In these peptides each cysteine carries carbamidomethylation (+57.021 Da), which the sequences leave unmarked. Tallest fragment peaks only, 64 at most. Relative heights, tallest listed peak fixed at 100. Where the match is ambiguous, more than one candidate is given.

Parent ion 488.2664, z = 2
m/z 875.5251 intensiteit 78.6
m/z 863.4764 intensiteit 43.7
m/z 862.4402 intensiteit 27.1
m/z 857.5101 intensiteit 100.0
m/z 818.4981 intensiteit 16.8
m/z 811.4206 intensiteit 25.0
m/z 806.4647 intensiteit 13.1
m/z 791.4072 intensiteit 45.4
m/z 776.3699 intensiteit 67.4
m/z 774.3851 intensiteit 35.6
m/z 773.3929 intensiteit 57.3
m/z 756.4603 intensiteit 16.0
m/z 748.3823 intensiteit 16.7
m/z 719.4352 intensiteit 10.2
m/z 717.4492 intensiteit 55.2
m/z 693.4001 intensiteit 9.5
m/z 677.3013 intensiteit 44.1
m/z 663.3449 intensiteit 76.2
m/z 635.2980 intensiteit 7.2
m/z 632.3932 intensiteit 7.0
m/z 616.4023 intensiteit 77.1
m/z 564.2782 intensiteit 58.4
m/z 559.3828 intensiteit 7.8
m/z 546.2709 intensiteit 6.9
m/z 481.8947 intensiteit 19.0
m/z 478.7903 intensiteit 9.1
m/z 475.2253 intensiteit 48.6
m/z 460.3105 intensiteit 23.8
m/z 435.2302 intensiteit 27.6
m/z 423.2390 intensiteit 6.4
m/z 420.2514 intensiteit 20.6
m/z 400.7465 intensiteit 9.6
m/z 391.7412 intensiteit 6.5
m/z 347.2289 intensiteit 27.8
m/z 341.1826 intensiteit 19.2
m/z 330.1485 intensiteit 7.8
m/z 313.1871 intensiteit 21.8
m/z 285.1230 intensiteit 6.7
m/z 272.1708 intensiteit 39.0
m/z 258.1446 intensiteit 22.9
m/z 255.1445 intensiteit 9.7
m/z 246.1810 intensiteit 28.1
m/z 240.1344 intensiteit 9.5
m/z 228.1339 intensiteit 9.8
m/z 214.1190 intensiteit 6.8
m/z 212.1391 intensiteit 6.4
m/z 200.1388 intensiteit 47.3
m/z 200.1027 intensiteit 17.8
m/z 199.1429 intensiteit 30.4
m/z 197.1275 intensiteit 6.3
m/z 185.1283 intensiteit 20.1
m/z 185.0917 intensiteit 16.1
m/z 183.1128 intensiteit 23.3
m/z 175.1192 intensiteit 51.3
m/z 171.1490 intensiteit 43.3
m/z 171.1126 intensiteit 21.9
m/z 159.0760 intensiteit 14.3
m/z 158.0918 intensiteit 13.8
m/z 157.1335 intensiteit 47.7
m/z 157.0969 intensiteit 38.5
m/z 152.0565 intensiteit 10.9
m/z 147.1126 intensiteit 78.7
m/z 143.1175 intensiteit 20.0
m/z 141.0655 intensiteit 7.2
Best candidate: LAQVEYPR, 99%
Mods: none | Formula: C44H70N12O13 | Mass error: -0.3 ppm | Intensity explained: 30% | Backbone bonds with an ion: 7 of 7 | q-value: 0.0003 | Organism: Caenorhabditis elegans | Residues the ladder does not order: none
Interpreted peaks:
m/z 875.5251 intensiteit 78.6 "unknown"
m/z 863.4764 intensiteit 43.7 "unknown"
m/z 862.4402 intensiteit 27.1 "y7"
m/z 857.5101 intensiteit 100.0 "unknown"
m/z 818.4981 intensiteit 16.8 "unknown"
m/z 811.4206 intensiteit 25.0 "unknown"
m/z 806.4647 intensiteit 13.1 "unknown"
m/z 791.4072 intensiteit 45.4 "y6"
m/z 776.3699 intensiteit 67.4 "unknown"
m/z 774.3851 intensiteit 35.6 "y6-NH3"
m/z 773.3929 intensiteit 57.3 "y6-H2O"
m/z 756.4603 intensiteit 16.0 "unknown"
m/z 748.3823 intensiteit 16.7 "unknown"
m/z 719.4352 intensiteit 10.2 "unknown"
m/z 717.4492 intensiteit 55.2 "unknown"
m/z 693.4001 intensiteit 9.5 "unknown"
m/z 677.3013 intensiteit 44.1 "unknown"
m/z 663.3449 intensiteit 76.2 "y5"
m/z 635.2980 intensiteit 7.2 "unknown"
m/z 632.3932 intensiteit 7.0 "unknown"
m/z 616.4023 intensiteit 77.1 "unknown"
m/z 564.2782 intensiteit 58.4 "y4"
m/z 559.3828 intensiteit 7.8 "unknown"
m/z 546.2709 intensiteit 6.9 "y4-H2O"
m/z 481.8947 intensiteit 19.0 "unknown"
m/z 478.7903 intensiteit 9.1 "unknown"
m/z 475.2253 intensiteit 48.6 "unknown"
m/z 460.3105 intensiteit 23.8 "unknown"
m/z 435.2302 intensiteit 27.6 "y3"
m/z 423.2390 intensiteit 6.4 "unknown"
m/z 420.2514 intensiteit 20.6 "unknown"
m/z 400.7465 intensiteit 9.6 "unknown"
m/z 391.7412 intensiteit 6.5 "unknown"
m/z 347.2289 intensiteit 27.8 "unknown"
m/z 341.1826 intensiteit 19.2 "unknown"
m/z 330.1485 intensiteit 7.8 "unknown"
m/z 313.1871 intensiteit 21.8 "b3"
m/z 285.1230 intensiteit 6.7 "unknown"
m/z 272.1708 intensiteit 39.0 "y2"
m/z 258.1446 intensiteit 22.9 "unknown"
m/z 255.1445 intensiteit 9.7 "y2-NH3"
m/z 246.1810 intensiteit 28.1 "unknown"
m/z 240.1344 intensiteit 9.5 "unknown"
m/z 228.1339 intensiteit 9.8 "unknown"
m/z 214.1190 intensiteit 6.8 "unknown"
m/z 212.1391 intensiteit 6.4 "unknown"
m/z 200.1388 intensiteit 47.3 "unknown"
m/z 200.1027 intensiteit 17.8 "unknown"
m/z 199.1429 intensiteit 30.4 "unknown"
m/z 197.1275 intensiteit 6.3 "unknown"
m/z 185.1283 intensiteit 20.1 "b2"
m/z 185.0917 intensiteit 16.1 "unknown"
m/z 183.1128 intensiteit 23.3 "unknown"
m/z 175.1192 intensiteit 51.3 "y1"
m/z 171.1490 intensiteit 43.3 "unknown"
m/z 171.1126 intensiteit 21.9 "unknown"
m/z 159.0760 intensiteit 14.3 "unknown"
m/z 158.0918 intensiteit 13.8 "y1-NH3"
m/z 157.1335 intensiteit 47.7 "a2"
m/z 157.0969 intensiteit 38.5 "unknown"
m/z 152.0565 intensiteit 10.9 "unknown"
m/z 147.1126 intensiteit 78.7 "unknown"
m/z 143.1175 intensiteit 20.0 "unknown"
m/z 141.0655 intensiteit 7.2 "unknown"

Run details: The sample was prepared from Caenorhabditis elegans. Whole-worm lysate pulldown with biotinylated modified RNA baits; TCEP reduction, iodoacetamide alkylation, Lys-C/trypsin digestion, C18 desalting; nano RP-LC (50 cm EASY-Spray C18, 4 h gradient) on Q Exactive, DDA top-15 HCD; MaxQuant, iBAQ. Experimental condition: material: whole worm lysate, RNA bait pulldown; time: gravid adult; medium: NGM plates with E. coli HB101. Protease used: trypsin. The experiment used Q Exactive as its mass spectrometer. Fragment m/z values are singly charged equivalents where a charge could be assigned, and as recorded otherwise.